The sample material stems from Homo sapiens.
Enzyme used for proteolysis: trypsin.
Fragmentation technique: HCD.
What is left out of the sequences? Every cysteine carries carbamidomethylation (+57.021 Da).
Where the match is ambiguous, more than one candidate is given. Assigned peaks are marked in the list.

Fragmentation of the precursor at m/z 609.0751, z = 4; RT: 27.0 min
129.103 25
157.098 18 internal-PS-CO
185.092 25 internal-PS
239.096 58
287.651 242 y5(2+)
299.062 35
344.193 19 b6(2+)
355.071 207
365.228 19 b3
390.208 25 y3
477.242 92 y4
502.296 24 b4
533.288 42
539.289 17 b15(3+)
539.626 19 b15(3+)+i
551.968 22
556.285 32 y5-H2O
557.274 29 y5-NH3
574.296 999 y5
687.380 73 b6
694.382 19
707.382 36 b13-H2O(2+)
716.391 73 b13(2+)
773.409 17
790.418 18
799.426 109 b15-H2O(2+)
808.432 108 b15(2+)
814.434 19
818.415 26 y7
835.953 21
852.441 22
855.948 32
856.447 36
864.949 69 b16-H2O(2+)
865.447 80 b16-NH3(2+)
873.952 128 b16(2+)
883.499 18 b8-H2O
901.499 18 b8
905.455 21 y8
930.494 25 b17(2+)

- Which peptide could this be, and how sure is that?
  KVHHANLTKAETTPSMIPSQSR
Chance of being right: 99%

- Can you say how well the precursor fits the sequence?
  From the calculated m/z, 609.0721, an error of +4.9 ppm follows.